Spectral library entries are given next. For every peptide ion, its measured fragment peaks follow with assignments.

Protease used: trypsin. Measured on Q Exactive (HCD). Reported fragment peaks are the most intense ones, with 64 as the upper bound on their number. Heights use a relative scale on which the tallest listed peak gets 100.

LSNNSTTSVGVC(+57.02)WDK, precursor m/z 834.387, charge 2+
124.328 20
129.102 60 y1-H2O
147.113 33 y1
153.626 18
159.092 14 imm W
178.053 29
193.889 16
197.692 15
202.083 30 internal-SN
209.101 23
214.119 29
220.133 28
229.094 18 internal-NN
262.140 31 y2
301.100 16
316.129 17
357.250 54
384.190 18
386.440 15
448.219 45 y3
485.253 15
552.215 15
608.247 92 y4
707.313 23 y5
764.341 100 y6
836.340 20
863.412 35 y7
950.441 59 y8
1051.485 56 y9
1152.528 37 y10
1239.570 33 y11
Confidence: very strong, 99%

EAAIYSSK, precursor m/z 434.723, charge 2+
120.081 17
129.102 100 y1-H2O
130.077 4
130.086 51 y1-NH3
136.076 35 imm Y
147.113 70 y1
155.081 14
157.134 15
158.092 4
171.076 6
171.112 5
173.092 15 a2
175.089 5
175.119 20
178.053 6
183.077 8 b2-H2O
185.165 27
198.124 4
199.072 5
199.109 5
200.140 9
201.087 5 b2
201.122 3
209.092 4
210.026 4
210.950 4
213.160 4
216.134 11 y2-H2O
218.149 26
223.108 7
224.103 4
226.119 8
234.145 30 y2
237.087 4
244.165 12
251.102 5
260.196 5
270.108 4
287.171 7
303.167 4 y3-H2O
305.181 14
320.124 4
321.176 36 y3
330.178 4
339.203 8
345.215 6
367.196 6 b4-H2O
389.251 3
398.204 12
416.215 48
460.282 3
466.230 7 y4-H2O
484.240 45 y4
489.278 36
541.263 8
582.340 6
592.287 9
597.322 10 y5
610.328 15
640.329 4
668.358 12 y6
695.423 5
723.404 3
769.331 21
Confidence: very strong, 99%

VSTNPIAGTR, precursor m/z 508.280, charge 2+
120.081 4
129.066 5 internal-AG
129.102 10
130.065 4
130.086 4
136.076 2
141.102 8
143.117 2
147.112 5
153.066 2
158.092 4 y1-NH3
159.113 9 a2
169.097 10 b2-H2O
170.092 3
171.076 8 internal-ST-H2O
171.112 2
175.119 15 y1
181.061 3
183.149 13 internal-PI-CO
185.165 8
187.108 12 b2
188.103 2 internal-TN-CO
189.086 3 internal-ST
198.087 5 internal-TN-H2O
199.145 3
201.123 3
211.144 5 internal-PI
213.160 3
216.098 10 internal-TN
252.134 6
267.109 3
270.145 9 b3-H2O
276.167 2 y2
282.181 3 internal-PIA
292.165 2
307.684 14 y6(2+)
310.176 5
333.188 13 y3
339.165 3
347.679 10
357.176 2
384.186 2 b4-H2O
387.198 3 y4-NH3
404.225 26 y4
406.224 5 y8-H2O(2+)
432.217 2
442.275 5
482.225 3 b5-NH3
513.315 5
517.308 13 y5
581.283 4
597.336 4 y6-NH3
614.362 100 y6
673.346 4
674.350 7
711.377 2 y7-NH3
728.404 21 y7
801.396 2
802.406 8
803.399 3
829.453 14 y8
840.426 3
916.487 17 y9
927.458 4
Confidence: very strong, 99%